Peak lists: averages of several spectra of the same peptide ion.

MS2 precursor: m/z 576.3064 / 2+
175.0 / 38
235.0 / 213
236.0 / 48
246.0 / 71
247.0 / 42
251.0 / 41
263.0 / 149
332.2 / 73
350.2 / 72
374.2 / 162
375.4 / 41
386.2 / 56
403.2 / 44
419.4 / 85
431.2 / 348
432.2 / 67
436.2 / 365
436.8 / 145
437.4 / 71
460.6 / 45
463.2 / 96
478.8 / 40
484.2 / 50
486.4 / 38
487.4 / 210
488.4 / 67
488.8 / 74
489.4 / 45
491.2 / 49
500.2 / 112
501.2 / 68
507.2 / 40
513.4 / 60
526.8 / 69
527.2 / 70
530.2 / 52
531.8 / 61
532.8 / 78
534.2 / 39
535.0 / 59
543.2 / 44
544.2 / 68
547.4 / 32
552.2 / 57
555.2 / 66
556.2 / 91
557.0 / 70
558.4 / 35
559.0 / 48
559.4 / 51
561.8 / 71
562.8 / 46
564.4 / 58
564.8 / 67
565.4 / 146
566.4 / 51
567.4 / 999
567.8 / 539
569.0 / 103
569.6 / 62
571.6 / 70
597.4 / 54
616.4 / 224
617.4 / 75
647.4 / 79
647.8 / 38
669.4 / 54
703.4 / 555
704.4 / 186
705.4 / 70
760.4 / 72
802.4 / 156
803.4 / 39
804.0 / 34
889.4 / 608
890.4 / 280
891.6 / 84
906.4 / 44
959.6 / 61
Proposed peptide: VYSVSELQAR (99%)
Modifications: none
Formula: C50H82N14O17
Calculated mass: 1150.5982 Da
Order not shown by the fragments: V1-Y2
Annotation: 175.0 = y1 | 235.0 = a2 | 263.0 = b2 | 332.2 = b3-H2O | 350.2 = b3 | 374.2 = y3 | 375.4 = y3 M+1 | 431.2 = b4-H2O | 432.2 = b4-H2O M+1 | 436.2 = y8-H2O++ | 487.4 = y4 | 488.4 = y4 M+1 | 567.4 = prec-H2O++ | 616.4 = y5 | 617.4 = y5 M+1 | 703.4 = y6 | 704.4 = y6 M+1 | 760.4 = b7-H2O | 802.4 = y7 | 803.4 = y7 M+1 | 889.4 = y8 | 890.4 = y8 M+1 | 906.4 = b8

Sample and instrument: Sample species: Danio rerio. How were the ions fragmented? By CID. Fragment masses are of low resolution, good to about 0.5 m/z.